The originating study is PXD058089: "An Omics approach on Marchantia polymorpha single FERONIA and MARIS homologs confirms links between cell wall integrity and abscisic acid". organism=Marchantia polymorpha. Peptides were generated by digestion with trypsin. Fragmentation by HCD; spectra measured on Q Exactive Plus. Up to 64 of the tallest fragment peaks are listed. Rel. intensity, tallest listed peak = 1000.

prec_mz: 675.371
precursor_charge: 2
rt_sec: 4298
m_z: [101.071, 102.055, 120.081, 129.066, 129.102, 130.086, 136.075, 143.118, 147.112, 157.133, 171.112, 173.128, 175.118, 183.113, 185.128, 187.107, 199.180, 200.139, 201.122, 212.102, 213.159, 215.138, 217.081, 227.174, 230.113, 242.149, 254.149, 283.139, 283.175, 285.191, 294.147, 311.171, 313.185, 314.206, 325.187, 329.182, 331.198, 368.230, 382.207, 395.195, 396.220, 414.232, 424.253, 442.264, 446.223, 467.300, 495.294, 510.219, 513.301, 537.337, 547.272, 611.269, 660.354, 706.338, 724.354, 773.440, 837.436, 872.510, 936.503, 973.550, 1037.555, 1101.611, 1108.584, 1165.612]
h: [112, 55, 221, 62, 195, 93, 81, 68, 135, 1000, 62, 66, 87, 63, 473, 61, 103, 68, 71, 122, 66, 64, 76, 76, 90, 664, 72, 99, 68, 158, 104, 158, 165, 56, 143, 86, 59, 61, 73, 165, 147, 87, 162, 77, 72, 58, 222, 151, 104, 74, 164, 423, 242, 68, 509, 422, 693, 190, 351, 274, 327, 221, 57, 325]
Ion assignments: 147.112 is y1, 294.147 is y2, 395.195 is y3, 510.219 is y4, 611.269 is y5, 724.354 is y6, 837.436 is y7, 936.503 is y8, 1037.555 is y9, 1108.584 is y10, 1165.612 is y11, 185.128 is b2, 242.149 is b3, 313.185 is b4, 414.232 is b5, 513.301 is b6, 129.102 is y1-H2O, 130.086 is y1-NH3, 331.198 is y3-CH4SO, 446.223 is y4-CH4SO, 547.272 is y5-CH4SO, 660.354 is y6-CH4SO, 706.338 is y6-H2O, 773.440 is y7-CH4SO, 872.510 is y8-CH4SO, 973.550 is y9-CH4SO, 1101.611 is y11-CH4SO, 396.220 is b5-H2O, 495.294 is b6-H2O, 157.133 is a2, 285.191 is a4, 101.071 is internal GA-CO, 129.066 is internal GA, 143.118 is internal LG-CO, 171.112 is internal LG, 173.128 is internal TV-CO, 183.113 is internal TV-H2O, 199.180 is internal LI-CO, 201.122 is internal TV, 212.102 is internal GAT-H2O, 213.159 is internal VL, 215.138 is internal IT, 217.081 is internal TD, 227.174 is internal LI, 230.113 is internal GAT, 314.206 is internal TVL, 329.182 is internal GATV
Ranking:
1) ALGATVLITDTM(+15.99)K 0.99
Chemical formula: C58H104N14O20S; Matched intensity: 85%; Backbone bonds with an ion: 11 of 12; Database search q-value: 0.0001; Protein: Cysteine synthase (AXG93_1200s1410, A0A176WJR5); Location: 149-161; Neutral mass: 1348.727 Da